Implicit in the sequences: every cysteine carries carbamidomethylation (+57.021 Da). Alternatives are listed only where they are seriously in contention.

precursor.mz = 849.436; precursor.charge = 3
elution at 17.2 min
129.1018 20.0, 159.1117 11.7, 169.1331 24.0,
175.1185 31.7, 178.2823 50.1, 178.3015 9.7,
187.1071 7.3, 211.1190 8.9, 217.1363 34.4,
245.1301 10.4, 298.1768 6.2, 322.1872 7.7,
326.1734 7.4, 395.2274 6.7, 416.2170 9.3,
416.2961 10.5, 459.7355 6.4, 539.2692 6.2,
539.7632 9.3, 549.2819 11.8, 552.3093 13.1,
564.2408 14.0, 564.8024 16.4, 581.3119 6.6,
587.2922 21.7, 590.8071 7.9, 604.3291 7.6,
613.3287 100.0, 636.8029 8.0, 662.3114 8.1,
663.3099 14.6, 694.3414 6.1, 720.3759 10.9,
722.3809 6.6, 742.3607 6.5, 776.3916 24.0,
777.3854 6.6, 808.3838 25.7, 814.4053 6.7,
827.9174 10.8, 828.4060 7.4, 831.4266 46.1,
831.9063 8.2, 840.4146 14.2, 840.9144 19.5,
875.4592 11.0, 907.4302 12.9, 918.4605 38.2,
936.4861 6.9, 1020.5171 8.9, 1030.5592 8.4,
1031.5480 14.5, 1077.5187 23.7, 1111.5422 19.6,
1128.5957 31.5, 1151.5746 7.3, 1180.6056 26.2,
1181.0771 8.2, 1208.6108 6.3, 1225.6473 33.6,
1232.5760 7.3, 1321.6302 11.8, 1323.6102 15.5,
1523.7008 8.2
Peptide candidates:
1) IMPEEHAVLVSDPPLSPTSNREK, probability 90%
Chemical formula: C110H180N30O37S
Calculated monoisotopic mass: 2545.2846 Da
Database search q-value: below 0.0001
Neutral mass: 2545.286 Da
Peak labels: 129.10 -> y1-H2O; 217.14 -> a2; 245.13 -> b2; 298.18 -> PLS internal; 395.23 -> PPLS internal; 416.22 -> y7++; 459.74 -> y8++; 564.24 -> PEEHA internal; 564.80 -> y10++; 604.33 -> y11-H2O++; 613.33 -> y11++; 663.31 -> PEEHAV internal; 814.41 -> y7-NH3; 831.43 -> y7; 907.43 -> b8; 918.46 -> y8; 1020.52 -> b9; 1031.55 -> y9; 1128.60 -> y10; 1151.57 -> y21++; 1208.61 -> y11-NH3; 1225.65 -> y11; 1321.63 -> b12

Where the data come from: The sample derives from Mus musculus. Conditions of this sample: material: chromatoid body from testis; genotype: control (Smg6 floxed, Ngn3-Cre negative); extract: DDX4 immunoprecipitation (chromatoid body isolation). Protease: trypsin. Mass spectrometer LTQ Orbitrap Elite, fragmentation HCD.